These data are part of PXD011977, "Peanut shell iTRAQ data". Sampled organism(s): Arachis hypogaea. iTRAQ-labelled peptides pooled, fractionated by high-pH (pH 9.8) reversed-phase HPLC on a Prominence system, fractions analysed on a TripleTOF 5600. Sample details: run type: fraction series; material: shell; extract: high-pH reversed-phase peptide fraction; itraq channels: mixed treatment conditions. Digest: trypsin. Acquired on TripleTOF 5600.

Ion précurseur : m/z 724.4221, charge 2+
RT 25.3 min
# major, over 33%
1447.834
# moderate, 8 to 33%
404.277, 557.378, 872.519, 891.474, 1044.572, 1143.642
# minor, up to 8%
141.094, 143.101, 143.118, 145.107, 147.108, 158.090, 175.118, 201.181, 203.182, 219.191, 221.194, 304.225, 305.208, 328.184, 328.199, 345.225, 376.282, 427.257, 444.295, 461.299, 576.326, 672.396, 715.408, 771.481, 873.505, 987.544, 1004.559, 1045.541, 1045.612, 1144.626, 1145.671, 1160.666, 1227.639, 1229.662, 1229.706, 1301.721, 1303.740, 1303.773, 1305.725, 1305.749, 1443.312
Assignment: (itraq8)-VGDTVDLVGIR
P(correct): 0.99
PTMs: an iTRAQ 8-plex tag on the N-terminus
Elemental formula: C56[13C]7H110N17[15N]O20
Error: -3.6 ppm
Matched intensity: 40%
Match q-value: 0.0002
Protein match: Elongation factor Tu (Ahy_B03g068713, A0A445AB33)
Position in protein: 329-339
Protein's organism: Arachis hypogaea
Precursor neutral mass: 1446.830 Da
Stretches of unproven order: none
Fragment annotation:
175.118 y1
345.225 y3
444.295 y4
557.378 y5
672.396 y6
771.481 y7
872.519 y8
987.544 y9
1044.572 y10
404.277 b1
461.299 b2
576.326 b3
891.474 b6
1004.559 b7
1160.666 b9
158.090 y1-NH3
328.199 y3-NH3
376.282 a1
715.408 p-H2O(2+)
427.257 int VDLV